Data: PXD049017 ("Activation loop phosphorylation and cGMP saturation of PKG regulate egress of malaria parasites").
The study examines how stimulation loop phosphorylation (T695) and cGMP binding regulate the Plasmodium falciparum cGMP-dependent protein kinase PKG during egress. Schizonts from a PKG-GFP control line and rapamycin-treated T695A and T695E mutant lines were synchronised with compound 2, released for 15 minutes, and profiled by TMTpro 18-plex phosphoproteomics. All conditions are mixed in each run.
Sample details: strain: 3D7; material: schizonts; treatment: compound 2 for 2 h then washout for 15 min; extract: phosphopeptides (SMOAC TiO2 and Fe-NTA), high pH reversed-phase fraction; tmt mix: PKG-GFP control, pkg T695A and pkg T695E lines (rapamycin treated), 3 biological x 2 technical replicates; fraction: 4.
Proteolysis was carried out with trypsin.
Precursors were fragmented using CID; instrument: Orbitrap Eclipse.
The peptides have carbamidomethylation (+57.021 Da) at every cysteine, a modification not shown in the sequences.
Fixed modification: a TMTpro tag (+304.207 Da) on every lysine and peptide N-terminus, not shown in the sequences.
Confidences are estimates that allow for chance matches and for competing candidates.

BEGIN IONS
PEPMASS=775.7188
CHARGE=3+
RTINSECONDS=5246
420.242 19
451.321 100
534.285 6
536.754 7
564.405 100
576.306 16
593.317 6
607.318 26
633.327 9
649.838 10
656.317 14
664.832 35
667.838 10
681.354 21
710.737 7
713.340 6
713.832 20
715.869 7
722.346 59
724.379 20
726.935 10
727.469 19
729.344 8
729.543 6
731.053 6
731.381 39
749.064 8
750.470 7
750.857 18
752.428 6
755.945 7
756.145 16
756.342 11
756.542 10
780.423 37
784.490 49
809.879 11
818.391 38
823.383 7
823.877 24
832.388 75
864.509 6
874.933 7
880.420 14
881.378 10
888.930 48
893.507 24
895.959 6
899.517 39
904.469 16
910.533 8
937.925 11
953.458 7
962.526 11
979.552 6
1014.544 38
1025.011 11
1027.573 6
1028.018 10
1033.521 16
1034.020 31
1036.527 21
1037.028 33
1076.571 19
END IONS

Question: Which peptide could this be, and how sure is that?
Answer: {"DNFVLS[Phospho]NHDDGYIK": 0.99}

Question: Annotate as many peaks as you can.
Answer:
y1: 451.32
y2: 564.41
b12-H3PO4^2: 832.39
b10-H3PO4^2: 722.35
y4: 784.49
b13-H3PO4^2: 888.93
y5: 899.52
y6: 1014.54
b4: 780.42
b9-H3PO4^2: 664.83
b8-H3PO4^2: 607.32
b5: 893.51
b3: 681.35
y10-H3PO4^2: 724.38
y3: 727.47
b1: 420.24
b7-H3PO4: 1076.57
b11-H3PO4^2: 750.86
y13-H3PO4^2: 904.47
y7^2: 576.31
b13^2: 937.93
b6-H3PO4: 962.53
y9-H3PO4^2: 667.84
b12^2: 881.38
y8^2: 633.33
y13^2: 953.46
b2: 534.29
a4: 752.43

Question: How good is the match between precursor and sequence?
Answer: The theoretical m/z is 775.7185, which gives an error of +0.5 ppm.

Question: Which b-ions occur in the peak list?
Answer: b1, b2, b3, b4, b5, b12 and b13.

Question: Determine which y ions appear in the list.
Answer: y1, y2, y3, y4, y5, y6, y7, y8 and y13.